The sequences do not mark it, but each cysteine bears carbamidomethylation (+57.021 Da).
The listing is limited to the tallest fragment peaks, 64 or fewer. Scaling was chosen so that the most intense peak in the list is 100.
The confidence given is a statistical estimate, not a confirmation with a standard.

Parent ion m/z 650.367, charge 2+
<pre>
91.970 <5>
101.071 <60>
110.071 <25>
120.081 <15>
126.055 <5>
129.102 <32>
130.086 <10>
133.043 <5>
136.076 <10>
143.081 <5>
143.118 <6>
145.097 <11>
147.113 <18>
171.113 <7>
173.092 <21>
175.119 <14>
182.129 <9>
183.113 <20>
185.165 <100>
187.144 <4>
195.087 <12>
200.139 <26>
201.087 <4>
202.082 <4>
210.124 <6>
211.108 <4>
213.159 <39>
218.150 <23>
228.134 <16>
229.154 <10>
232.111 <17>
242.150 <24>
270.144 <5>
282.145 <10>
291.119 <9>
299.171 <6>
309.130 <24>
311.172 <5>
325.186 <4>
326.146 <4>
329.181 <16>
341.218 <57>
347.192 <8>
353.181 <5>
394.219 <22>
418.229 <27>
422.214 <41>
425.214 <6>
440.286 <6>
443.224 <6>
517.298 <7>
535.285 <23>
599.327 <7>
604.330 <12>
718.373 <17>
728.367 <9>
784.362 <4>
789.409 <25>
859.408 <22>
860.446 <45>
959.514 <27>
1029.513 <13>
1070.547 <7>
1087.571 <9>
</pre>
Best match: VIQVAANSVAEAK [confident]
Molecular formula: C56H98N16O19
Intensity explained: 69%
Bonds covered: 11 of 12
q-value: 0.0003
Identified fragments:
ion	m/z
Q immonium	101.071
y1-H2O	129.102
y1-NH3	130.086
internal-AA	143.081
internal-VA-CO	143.118
y1	147.113
internal-VA	171.113
internal-AE-CO	173.092
a2	185.165
y2-H2O	200.139
internal-AE	201.087
internal-NS	202.082
b2	213.159
y2	218.150
internal-QV	228.134
internal-IQ	242.150
internal-QVA	299.171
y3-H2O	329.181
b3	341.218
y3	347.192
y4	418.229
y9-NH3++	422.214
b4	440.286
y5	517.298
y11-H2O++	535.285
y6	604.330
y7	718.373
y8	789.409
y9	860.446
y10	959.514
y11-NH3	1070.547
y11	1087.571

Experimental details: Peptides were generated by digestion with trypsin. Mass spectrometer: Q Exactive. Fragmentation method: HCD.